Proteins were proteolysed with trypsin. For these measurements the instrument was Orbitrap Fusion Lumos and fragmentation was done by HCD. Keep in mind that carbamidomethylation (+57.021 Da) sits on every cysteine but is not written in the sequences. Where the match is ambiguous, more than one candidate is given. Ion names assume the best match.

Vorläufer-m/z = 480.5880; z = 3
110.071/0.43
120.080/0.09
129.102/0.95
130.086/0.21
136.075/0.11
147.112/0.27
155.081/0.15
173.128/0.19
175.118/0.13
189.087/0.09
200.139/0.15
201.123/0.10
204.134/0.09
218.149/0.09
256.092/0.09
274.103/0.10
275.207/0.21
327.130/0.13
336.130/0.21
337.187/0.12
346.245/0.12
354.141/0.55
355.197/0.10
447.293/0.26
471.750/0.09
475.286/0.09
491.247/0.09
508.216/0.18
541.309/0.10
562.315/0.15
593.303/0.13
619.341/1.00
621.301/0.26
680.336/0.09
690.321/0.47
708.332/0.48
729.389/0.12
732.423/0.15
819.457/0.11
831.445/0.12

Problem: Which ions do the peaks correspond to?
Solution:
  147.112 y1
  275.207 y2
  346.245 y3
  447.293 y4
  562.315 y5
  619.341 y6
  732.423 y7
  819.457 y8
  354.141 b3
  508.216 b5
  621.301 b6
  708.332 b7
  129.102 y1-H2O
  130.086 y1-NH3
  336.130 b3-H2O
  690.321 b7-H2O
  189.087 a2
  593.303 a6
  680.336 a7
  155.081 int(PG)
  173.128 int(LS-CO)
  200.139 int(AK)
  201.123 int(LS)
  256.092 int(GDT-H2O)
  274.103 int(GDT)
  355.197 int(PGLS)
  110.071 imm. H

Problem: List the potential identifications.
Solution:
#1 SEHPGLSIGDTAKK 99%

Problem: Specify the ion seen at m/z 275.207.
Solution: mz=275.207; ion=y2; description=the last 2 residues (KK), charge 1+

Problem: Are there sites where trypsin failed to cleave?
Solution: No cut occurred after K13, so the count is 1.

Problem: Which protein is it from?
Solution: High mobility group protein B2 (HMGB2, P26583), residues 115 to 128.

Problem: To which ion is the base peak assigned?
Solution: The peak at m/z 619.341 is the ion y6, which here means the last 6 residues (GDTAKK), charge 1+.